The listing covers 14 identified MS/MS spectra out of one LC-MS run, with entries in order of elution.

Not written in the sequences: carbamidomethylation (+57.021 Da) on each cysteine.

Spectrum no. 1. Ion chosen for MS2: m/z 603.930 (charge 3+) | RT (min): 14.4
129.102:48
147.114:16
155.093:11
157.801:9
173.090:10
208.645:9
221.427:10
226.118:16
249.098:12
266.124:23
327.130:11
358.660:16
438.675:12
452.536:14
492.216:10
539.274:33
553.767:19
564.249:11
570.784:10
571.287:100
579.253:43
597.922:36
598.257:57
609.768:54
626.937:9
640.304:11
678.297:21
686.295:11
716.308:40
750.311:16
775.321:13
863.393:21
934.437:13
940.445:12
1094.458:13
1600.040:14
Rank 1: [-17.0265]-QNTQHGTIACHSACNK 0.99
Bonds covered: 11 of 15; Organism: Psylliodes chrysocephalus; Precursor neutral mass: 1808.768 Da
Peak labels: 598.257 [p-NH3^3], 609.768 [y11^2], 129.102 [y1-H2O], 579.253 [y5], 716.308 [y6], 597.922 [p-H2O^3], 266.124 [internal QH], 863.393 [b8], 678.297 [y12^2], 750.311 [b7], 147.114 [y1], 358.660 [y6^2], 775.321 [b14^2], 1094.458 [b10], 934.437 [b9], 438.675 [y7^2], 686.295 [b13-H2O^2], 327.130 [b3], 492.216 [y4]

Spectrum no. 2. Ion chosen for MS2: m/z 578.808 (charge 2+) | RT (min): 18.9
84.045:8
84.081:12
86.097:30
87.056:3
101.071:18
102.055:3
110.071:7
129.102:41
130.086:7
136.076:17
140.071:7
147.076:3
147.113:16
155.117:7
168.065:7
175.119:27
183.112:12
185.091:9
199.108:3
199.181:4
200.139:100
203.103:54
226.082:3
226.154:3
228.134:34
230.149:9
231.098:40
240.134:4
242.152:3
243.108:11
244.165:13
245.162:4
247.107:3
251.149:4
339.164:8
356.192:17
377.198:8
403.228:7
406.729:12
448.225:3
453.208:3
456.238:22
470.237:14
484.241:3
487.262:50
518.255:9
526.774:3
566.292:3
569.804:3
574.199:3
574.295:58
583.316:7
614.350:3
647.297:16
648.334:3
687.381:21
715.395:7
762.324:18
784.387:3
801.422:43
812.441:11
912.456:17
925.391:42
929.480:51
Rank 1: NIQNLSPSQR 0.99
Bonds covered: 6 of 9; Organism: Psylliodes chrysocephalus; Precursor neutral mass: 1155.601 Da
Peak labels: 200.139 [a2], 574.295 [y5], 929.480 [y8], 487.262 [y4], 801.422 [y7], 228.134 [b2], 86.097 [imm(L/I)], 175.119 [y1], 456.238 [y8-H2O^2], 687.381 [y6], 101.071 [imm(Q)], 356.192 [b3], 912.456 [y8-NH3], 470.237 [b4], 243.108 [internal QN], 185.091 [internal SP], 339.164 [b3-NH3], 84.045 [imm(Q-NH3)], 583.316 [b5], 453.208 [b4-NH3], 87.056 [a1], 569.804 [p-H2O^2], 242.152 [internal IQ], 566.292 [b5-NH3]

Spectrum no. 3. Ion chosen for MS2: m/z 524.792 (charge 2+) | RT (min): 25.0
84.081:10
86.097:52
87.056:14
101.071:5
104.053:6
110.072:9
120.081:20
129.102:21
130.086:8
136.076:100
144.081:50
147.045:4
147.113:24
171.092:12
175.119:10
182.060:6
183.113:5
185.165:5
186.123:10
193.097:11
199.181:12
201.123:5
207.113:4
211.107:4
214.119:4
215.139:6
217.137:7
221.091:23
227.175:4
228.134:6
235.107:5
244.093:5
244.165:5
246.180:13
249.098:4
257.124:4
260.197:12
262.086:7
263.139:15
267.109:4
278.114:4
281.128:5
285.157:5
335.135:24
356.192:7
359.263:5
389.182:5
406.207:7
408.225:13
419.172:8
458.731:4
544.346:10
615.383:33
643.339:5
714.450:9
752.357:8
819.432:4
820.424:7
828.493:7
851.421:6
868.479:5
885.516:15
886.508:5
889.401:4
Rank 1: YGNVANAVIK 0.99
Bonds covered: 8 of 9; Organism: Psylliodes chrysocephalus; Precursor neutral mass: 1047.569 Da
Peak labels: 136.076 [imm(Y)], 86.097 [imm(L/I)], 615.383 [y6], 335.135 [b3], 147.113 [y1], 221.091 [b2], 129.102 [y1-H2O], 885.516 [y9], 87.056 [imm(N)], 260.197 [y2], 193.097 [a2], 186.123 [internal NV-CO], 84.081 [imm(K-NH3)], 544.346 [y5], 714.450 [y7], 130.086 [y1-NH3], 828.493 [y8], 356.192 [internal VANA], 359.263 [y3], 285.157 [internal NVA], 214.119 [internal NV], 257.124 [internal ANA]

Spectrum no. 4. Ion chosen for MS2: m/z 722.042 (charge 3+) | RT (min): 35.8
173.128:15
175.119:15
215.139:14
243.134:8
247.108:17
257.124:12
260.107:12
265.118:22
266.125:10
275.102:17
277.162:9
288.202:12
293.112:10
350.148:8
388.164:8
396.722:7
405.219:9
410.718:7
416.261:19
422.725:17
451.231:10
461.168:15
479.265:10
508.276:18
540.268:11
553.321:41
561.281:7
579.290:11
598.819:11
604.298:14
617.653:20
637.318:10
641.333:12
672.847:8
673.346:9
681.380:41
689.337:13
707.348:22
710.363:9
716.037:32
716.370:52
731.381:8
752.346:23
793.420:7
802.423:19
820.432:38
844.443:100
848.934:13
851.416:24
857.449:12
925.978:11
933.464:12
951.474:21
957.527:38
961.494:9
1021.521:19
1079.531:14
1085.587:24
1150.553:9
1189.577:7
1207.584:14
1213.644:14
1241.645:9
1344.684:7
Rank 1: ELAHQQIMQQIYQHQLR 0.99
Bonds covered: 15 of 16; Organism: Psylliodes chrysocephalus; Precursor neutral mass: 2163.104 Da
Peak labels: 844.443 [y6], 716.370 [p-NH3^3], 553.321 [y4], 681.380 [y5], 957.527 [y7], 820.432 [b7], 716.037 [p-H2O^3], 1085.587 [y8], 707.348 [b6], 951.474 [b8], 617.653 [y14^3], 416.261 [y3], 802.423 [b7-H2O], 422.725 [y6^2], 175.119 [y1], 604.298 [b10^2], 1079.531 [b9], 215.139 [a2], 1213.644 [y9], 1207.584 [b10], 689.337 [b6-H2O], 848.934 [y13-NH3^2], 288.202 [y2], 641.333 [y15^3], 257.124 [internal QQ], 857.449 [y13^2], 260.107 [internal MQ], 933.464 [b8-H2O], 540.268 [b9^2], 925.978 [y14^2], 579.290 [b5], 266.125 [internal HQ], 479.265 [y7^2], 451.231 [b4], 961.494 [y15^2], 277.162 [y4^2], 673.346 [y10^2 isotope], 672.847 [y10^2], 243.134 [b2], 388.164 [internal MQQ], 1344.684 [y10], 410.718 [b7^2], 793.420 [y12^2], 561.281 [b5-H2O], 1189.577 [b10-H2O]
Further peaks fit a co-eluting peptide: EYEGLVDEPTYK [z=2] - 293.112 [b2], 508.276 [y4], 637.318 [y5], 752.346 [y6], 851.416 [y7], 1021.521 [y9]

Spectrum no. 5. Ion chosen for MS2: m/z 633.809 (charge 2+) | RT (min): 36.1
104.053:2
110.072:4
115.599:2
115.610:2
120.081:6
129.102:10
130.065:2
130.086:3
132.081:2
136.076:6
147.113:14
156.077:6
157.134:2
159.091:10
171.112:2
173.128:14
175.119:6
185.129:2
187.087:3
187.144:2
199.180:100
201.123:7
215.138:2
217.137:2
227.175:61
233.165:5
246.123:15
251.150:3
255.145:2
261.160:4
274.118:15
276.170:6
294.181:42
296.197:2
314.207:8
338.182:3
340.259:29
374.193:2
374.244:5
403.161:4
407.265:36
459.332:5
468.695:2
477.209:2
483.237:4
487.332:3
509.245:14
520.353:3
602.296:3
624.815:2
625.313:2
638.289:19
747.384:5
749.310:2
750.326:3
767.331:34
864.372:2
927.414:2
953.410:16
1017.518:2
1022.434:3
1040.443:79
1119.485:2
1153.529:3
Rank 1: LISWEEGNYR 0.99
Bonds covered: 8 of 9; Organism: Psylliodes chrysocephalus; Precursor neutral mass: 1265.603 Da
Peak labels: 199.180 [a2], 1040.443 [y8], 227.175 [b2], 767.331 [y6], 638.289 [y5], 953.410 [y7], 246.123 [internal SW-CO], 274.118 [internal SW], 509.245 [y4], 173.128 [internal IS-CO], 159.091 [imm(W)], 314.207 [b3], 201.123 [internal IS], 175.119 [y1], 136.076 [imm(Y)], 403.161 [internal SWE], 1153.529 [y9], 1022.434 [y8-H2O], 338.182 [y2], 296.197 [b3-H2O], 477.209 [y7^2], 468.695 [y7-NH3^2]

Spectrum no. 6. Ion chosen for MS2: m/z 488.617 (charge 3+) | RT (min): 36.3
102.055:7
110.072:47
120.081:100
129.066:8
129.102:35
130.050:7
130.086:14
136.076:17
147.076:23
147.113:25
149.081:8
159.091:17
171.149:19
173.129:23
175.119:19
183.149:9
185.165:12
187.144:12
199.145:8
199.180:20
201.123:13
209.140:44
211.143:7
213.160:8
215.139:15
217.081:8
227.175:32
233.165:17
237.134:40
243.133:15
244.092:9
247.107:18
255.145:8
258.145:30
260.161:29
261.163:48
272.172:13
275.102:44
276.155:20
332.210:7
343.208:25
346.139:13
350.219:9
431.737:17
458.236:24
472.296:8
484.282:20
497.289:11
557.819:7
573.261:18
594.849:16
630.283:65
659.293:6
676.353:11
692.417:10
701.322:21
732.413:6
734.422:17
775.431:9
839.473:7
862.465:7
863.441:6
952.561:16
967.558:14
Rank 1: HVIFPLLRPDEK 0.90
Bonds covered: 5 of 11; Organism: Psylliodes chrysocephalus; Precursor neutral mass: 1462.829 Da
Peak labels: 120.081 [imm(F)], 110.072 [imm(H)], 209.140 [a2], 237.134 [b2], 129.102 [y1-H2O], 258.145 [y2-H2O], 147.113 [y1], 484.282 [y8^2], 276.155 [y2], 594.849 [b10^2], 130.086 [y1-NH3], 967.558 [y8], 497.289 [b4], 350.219 [b3], 332.210 [b3-H2O], 557.819 [y9^2], 102.055 [imm(E)]

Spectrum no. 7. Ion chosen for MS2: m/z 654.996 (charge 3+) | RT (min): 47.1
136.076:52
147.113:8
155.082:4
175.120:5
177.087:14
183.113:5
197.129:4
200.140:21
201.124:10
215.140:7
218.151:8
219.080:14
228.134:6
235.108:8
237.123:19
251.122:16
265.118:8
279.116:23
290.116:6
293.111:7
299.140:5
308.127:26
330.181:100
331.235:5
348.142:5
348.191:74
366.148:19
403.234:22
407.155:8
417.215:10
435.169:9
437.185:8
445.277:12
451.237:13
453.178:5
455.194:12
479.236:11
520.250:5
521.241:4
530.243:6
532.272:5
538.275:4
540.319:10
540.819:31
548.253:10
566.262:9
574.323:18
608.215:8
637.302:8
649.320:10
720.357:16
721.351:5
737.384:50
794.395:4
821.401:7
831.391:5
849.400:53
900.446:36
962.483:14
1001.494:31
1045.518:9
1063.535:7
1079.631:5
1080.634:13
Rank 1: KIYEDAEITYYENLAK 0.99
Bonds covered: 12 of 15; Organism: Psylliodes chrysocephalus; Precursor neutral mass: 1961.966 Da
Peak labels: 849.400 [b7], 136.076 [imm(Y)], 737.384 [y6], 900.446 [y7], 1001.494 [y8], 200.140 [y2-H2O], 574.323 [y5], 720.357 [b6], 962.483 [b8], 445.277 [y4], 201.124 [y2-NH3], 649.320 [b5], 1045.518 [b9-H2O], 147.113 [y1], 407.155 [internal YEN], 218.151 [y2], 821.401 [a7], 1063.535 [b9], 831.391 [b7-H2O], 520.250 [y13^3], 331.235 [y3], 532.272 [b9^2]

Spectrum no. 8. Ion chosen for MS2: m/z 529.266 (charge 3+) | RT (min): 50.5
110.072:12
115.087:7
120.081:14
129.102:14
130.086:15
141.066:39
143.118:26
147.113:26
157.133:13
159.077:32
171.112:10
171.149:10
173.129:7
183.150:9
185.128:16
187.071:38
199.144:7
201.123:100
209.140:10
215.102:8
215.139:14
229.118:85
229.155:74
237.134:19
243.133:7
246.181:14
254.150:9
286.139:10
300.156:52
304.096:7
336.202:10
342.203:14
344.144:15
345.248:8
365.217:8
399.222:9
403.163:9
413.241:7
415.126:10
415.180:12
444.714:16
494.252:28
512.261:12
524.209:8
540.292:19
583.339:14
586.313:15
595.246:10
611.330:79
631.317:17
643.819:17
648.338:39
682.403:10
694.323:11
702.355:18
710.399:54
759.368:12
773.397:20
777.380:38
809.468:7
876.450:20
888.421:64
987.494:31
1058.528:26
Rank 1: ADIDLAVDAAHEAFK 0.99
Bonds covered: 12 of 14; Organism: Psylliodes chrysocephalus; Precursor neutral mass: 1584.776 Da
Peak labels: 888.421 [y8], 300.156 [b3], 187.071 [b2], 159.077 [a2], 987.494 [y9], 494.252 [y4], 1058.528 [y10], 147.113 [y1], 773.397 [y7], 702.355 [y6], 631.317 [y5], 643.819 [y12^2], 444.714 [y8^2], 130.086 [y1-NH3], 344.144 [internal DID], 586.313 [y11^2], 342.203 [internal IDL], 120.081 [imm(F)], 129.102 [y1-H2O], 415.180 [b4], 110.072 [imm(H)], 286.139 [internal AVD], 399.222 [internal DLAV], 365.217 [y3], 413.241 [internal IDLA]
Further peaks fit a co-eluting peptide: HVVFGAVVEGMDVVK [z=3] - 237.134 [b2], 246.181 [y2], 336.202 [b3], 345.248 [y3], 540.292 [b5], 611.330 [b6], 648.338 [y6], 710.399 [b7], 777.380 [y7], 809.468 [b8], 876.450 [y8]

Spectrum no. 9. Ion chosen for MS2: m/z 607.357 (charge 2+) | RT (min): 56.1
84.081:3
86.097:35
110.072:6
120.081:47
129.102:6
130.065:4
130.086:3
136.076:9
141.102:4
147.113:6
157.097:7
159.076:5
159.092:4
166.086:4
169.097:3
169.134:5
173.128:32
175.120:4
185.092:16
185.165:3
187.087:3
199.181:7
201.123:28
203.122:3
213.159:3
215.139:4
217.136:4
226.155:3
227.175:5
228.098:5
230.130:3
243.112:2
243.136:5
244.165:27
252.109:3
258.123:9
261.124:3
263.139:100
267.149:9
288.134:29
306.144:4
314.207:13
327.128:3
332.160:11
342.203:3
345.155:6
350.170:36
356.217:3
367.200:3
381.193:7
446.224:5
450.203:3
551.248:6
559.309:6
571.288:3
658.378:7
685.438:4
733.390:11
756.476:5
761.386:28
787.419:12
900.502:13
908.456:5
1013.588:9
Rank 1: SIILEVISDPK 0.99
Bonds covered: 8 of 10; Organism: Psylliodes chrysocephalus; Precursor neutral mass: 1212.699 Da
Peak labels: 86.097 [imm(L/I)], 173.128 [a2], 201.123 [b2], 244.165 [y2], 314.207 [b3], 900.502 [y8], 787.419 [y7], 1013.588 [y9], 658.378 [y6], 129.102 [y1-H2O], 559.309 [y5], 147.113 [y1], 446.224 [y4], 342.203 [internal LEV], 356.217 [internal ILE], 226.155 [y2-H2O], 130.086 [y1-NH3], 84.081 [imm(K-NH3)]

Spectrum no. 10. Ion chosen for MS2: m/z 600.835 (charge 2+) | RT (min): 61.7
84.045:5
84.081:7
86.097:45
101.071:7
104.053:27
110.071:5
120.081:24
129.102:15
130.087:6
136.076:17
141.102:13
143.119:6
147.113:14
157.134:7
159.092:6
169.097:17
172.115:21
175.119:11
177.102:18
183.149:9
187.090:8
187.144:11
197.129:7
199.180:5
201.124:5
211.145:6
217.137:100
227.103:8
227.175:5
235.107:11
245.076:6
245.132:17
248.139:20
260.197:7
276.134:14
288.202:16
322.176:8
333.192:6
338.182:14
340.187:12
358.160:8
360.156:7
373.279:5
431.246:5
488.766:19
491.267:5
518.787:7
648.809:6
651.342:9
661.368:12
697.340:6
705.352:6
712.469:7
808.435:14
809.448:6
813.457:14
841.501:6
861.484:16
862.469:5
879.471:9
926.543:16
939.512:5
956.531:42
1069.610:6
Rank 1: MIDELPELLK 0.90
Bonds covered: 7 of 9; Organism: Psylliodes chrysocephalus; Precursor neutral mass: 1199.655 Da
Peak labels: 217.137 [a2], 86.097 [imm(L/I)], 956.531 [y8], 104.053 [imm(M)], 245.132 [b2], 129.102 [y1-H2O], 147.113 [y1], 340.187 [internal ELP], 322.176 [internal ELP-H2O], 358.160 [internal IDE], 84.081 [imm(K-NH3)], 260.197 [y2], 712.469 [y6], 360.156 [b3], 1069.610 [y9], 841.501 [y7], 130.087 [y1-NH3], 373.279 [y3], 84.045 [imm(E-H2O)], 939.512 [y8-NH3]

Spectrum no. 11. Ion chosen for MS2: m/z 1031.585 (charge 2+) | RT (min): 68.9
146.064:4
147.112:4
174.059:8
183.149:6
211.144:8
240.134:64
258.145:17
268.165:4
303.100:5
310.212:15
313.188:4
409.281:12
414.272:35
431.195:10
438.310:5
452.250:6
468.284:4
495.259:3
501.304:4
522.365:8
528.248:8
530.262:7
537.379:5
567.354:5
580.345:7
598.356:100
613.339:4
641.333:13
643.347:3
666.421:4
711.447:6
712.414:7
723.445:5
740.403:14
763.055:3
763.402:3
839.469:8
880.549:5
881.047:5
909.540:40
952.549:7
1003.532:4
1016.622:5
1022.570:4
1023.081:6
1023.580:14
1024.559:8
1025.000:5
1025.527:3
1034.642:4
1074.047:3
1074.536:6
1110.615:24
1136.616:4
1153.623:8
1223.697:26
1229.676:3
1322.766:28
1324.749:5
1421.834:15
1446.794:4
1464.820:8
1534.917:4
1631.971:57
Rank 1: [+42.0106]-MEKPIVVLSNPTIPSPGIK 0.99
Bonds covered: 15 of 18; Organism: Psylliodes chrysocephalus; Precursor neutral mass: 2061.155 Da
Peak labels: 598.356 [y6], 240.134 [internal EK-H2O], 1631.971 [y16], 909.540 [y9], 414.272 [y4], 1322.766 [y13], 1223.697 [y12], 1110.615 [y11], 258.145 [internal EK], 310.212 [internal PIV], 1421.834 [y14], 740.403 [b6], 1023.580 [y10], 641.333 [b5], 409.281 [internal PIVV], 431.195 [b3], 839.469 [b7], 1153.623 [b10], 211.144 [internal PI], 522.365 [internal PIVVL], 528.248 [b4], 174.059 [b1], 1464.820 [b13], 580.345 [y6-H2O], 952.549 [b8], 452.250 [internal PSPGI], 183.149 [internal PI-CO], 711.447 [y7], 1023.081 [p-NH3^2], 438.310 [internal KPIV], 303.100 [b2], 268.165 [internal PGI], 1446.794 [b13-H2O], 613.339 [a5], 146.064 [a1], 147.112 [y1], 1022.570 [p-H2O^2], 468.284 [internal EKPI], 1534.917 [y15], 501.304 [y5]

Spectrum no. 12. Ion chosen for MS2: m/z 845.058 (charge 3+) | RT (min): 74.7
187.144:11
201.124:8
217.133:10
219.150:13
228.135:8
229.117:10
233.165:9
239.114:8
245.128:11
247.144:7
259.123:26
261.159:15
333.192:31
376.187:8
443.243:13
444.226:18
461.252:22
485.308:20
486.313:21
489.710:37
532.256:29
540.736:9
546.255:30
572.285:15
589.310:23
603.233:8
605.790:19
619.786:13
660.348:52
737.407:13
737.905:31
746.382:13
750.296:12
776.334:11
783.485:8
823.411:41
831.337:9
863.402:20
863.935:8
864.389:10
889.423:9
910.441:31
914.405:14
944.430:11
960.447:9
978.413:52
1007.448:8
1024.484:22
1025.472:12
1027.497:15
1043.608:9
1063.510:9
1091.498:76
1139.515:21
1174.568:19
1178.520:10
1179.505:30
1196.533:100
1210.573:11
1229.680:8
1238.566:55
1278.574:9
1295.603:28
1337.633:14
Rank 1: FGGM[+15.9949]HGFLDLFVGDNSYAQQWK 0.98
Bonds covered: 14 of 21; Organism: Psylliodes chrysocephalus; Precursor neutral mass: 2532.152 Da
Peak labels: 1196.533 [y10], 1091.498 [b10], 1238.566 [b11], 978.413 [b9], 660.348 [y5], 823.411 [y6], 489.710 [b9^2], 333.192 [y2], 910.441 [y7], 1179.505 [y10-NH3], 546.255 [b10^2], 1295.603 [y11], 589.310 [y4], 461.252 [y3], 1024.484 [y8], 1139.515 [y9], 1174.568 [b11-CH4SO], 444.226 [y3-NH3], 1027.497 [b10-CH4SO], 261.159 [internal FL], 572.285 [y4-NH3], 1337.633 [b12], 619.786 [b11^2], 219.150 [internal FV-CO], 443.243 [y3-H2O], 750.296 [b7], 1210.573 [a11], 1178.520 [y10-H2O], 229.117 [internal LD], 233.165 [internal FL-CO], 1278.574 [y11-NH3], 603.233 [b6], 376.187 [internal FLD], 201.124 [internal LD-CO], 247.144 [internal FV]

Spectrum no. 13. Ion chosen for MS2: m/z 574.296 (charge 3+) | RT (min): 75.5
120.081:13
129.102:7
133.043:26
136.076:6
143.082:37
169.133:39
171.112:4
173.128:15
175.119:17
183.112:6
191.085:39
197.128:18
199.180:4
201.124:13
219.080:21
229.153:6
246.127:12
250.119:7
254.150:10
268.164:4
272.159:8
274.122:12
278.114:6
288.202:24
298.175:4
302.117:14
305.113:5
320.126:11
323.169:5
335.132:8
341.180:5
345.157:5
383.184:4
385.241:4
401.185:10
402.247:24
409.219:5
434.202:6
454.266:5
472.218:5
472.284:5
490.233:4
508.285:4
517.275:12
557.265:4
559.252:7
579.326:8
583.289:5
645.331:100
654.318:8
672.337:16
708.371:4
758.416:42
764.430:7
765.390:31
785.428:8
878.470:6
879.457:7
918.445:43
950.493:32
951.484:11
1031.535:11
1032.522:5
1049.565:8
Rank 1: SMTVASLLCLAGDNIR 0.99
Bonds covered: 11 of 15; Organism: Psylliodes chrysocephalus; Precursor neutral mass: 1719.866 Da
Peak labels: 645.331 [y6], 918.445 [y8], 758.416 [y7], 191.085 [a2], 133.043 [imm(C(cam))], 402.247 [y3], 288.202 [y2], 219.080 [b2], 175.119 [y1], 672.337 [b7-H2O], 173.128 [internal TV-CO], 302.117 [b3-H2O], 201.124 [internal TV], 274.122 [internal LC], 246.127 [internal LC-CO], 517.275 [y4], 1031.535 [y9], 320.126 [b3], 401.185 [b4-H2O], 254.150 [internal TVA-H2O], 272.159 [internal TVA], 785.428 [b8-H2O], 559.252 [b6-H2O], 183.112 [internal TV-H2O], 472.218 [b5-H2O], 323.169 [y6^2], 345.157 [internal CLA], 490.233 [b5], 171.112 [internal VA], 557.265 [y5-NH3]

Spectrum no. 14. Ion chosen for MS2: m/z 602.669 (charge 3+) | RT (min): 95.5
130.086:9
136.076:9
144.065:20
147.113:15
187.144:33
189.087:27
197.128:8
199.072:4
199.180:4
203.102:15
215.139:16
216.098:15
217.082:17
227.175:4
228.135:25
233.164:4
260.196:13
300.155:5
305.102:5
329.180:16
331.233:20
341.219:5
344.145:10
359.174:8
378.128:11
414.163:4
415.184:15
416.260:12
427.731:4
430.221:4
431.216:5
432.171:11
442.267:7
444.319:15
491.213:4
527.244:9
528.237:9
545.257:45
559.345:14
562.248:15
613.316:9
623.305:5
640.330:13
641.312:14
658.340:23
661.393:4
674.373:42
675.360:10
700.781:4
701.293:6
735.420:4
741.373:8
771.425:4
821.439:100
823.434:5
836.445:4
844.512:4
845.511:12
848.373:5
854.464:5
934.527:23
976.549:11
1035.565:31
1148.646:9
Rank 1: DTTNLLITLFDDLAIK 0.99
Bonds covered: 13 of 15; Organism: Psylliodes chrysocephalus; Precursor neutral mass: 1804.985 Da
Peak labels: 821.439 [y7], 545.257 [b5], 674.373 [y6], 187.144 [internal IT-CO], 1035.565 [y9], 189.087 [a2], 228.135 [internal NL], 658.340 [b6], 934.527 [y8], 331.233 [y3], 217.082 [b2], 329.180 [y6-NH3^2], 215.139 [internal IT], 444.319 [y4], 203.102 [internal TT], 216.098 [internal TN], 415.184 [internal DDLA], 147.113 [y1], 641.312 [b6-NH3], 559.345 [y5], 260.196 [y2], 640.330 [b6-H2O], 378.128 [internal FDD], 432.171 [b4], 344.145 [internal DDL], 528.237 [b5-NH3], 527.244 [b5-H2O], 130.086 [y1-NH3], 1148.646 [y10], 197.128 [internal IT-H2O], 442.267 [internal TNLL], 854.464 [b8-H2O], 341.219 [internal NLL], 300.155 [internal DLA], 491.213 [internal LFDD], 414.163 [b4-H2O], 227.175 [internal LL], 199.072 [b2-H2O], 199.180 [internal LL-CO], 771.425 [b7]

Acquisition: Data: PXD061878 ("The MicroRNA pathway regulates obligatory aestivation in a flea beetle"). Taxon: Psylliodes chrysocephalus. Sample conditions: material: whole body, adult females (pool of 4). Digestion was done with trypsin. Instrument used: Q Exactive. Fragmentation used: HCD.